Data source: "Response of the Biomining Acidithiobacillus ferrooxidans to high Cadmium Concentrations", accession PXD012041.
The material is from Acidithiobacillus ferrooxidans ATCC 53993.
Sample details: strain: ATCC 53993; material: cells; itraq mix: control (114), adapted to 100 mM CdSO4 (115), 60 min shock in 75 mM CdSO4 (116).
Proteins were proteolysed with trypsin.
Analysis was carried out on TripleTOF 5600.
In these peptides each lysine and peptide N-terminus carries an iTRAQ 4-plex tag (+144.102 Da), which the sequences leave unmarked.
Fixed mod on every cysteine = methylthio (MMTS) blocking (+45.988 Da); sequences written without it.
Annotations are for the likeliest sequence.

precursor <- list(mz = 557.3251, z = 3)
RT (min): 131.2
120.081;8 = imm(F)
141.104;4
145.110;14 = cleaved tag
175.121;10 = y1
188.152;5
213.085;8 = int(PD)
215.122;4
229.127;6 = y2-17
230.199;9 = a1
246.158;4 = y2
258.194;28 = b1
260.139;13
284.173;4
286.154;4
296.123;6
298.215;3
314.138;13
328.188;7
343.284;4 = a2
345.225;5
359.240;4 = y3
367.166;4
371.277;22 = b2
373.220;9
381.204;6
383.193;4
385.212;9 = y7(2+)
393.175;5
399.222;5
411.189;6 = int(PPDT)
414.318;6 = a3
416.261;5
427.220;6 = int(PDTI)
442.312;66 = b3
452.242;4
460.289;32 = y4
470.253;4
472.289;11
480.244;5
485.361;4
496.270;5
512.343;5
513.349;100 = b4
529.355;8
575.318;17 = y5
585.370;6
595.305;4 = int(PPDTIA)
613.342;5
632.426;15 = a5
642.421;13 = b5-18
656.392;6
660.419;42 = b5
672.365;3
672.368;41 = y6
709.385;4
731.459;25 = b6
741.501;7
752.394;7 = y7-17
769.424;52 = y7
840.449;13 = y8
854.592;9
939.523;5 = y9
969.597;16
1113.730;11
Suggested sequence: LIAAFAVAPPDTIAR, secure, 99%
Mods: only the fixed ones | Chemical formula: C75[13C]3H128N19[15N]O20 | Share of listed intensity explained: 72% | Backbone bonds with an ion: 14 of 14 | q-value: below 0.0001
Likely also present: DLVLAIIGR (2+), giving y3 345.225, b2 373.220, b3 472.289, b4 585.370, y7 741.501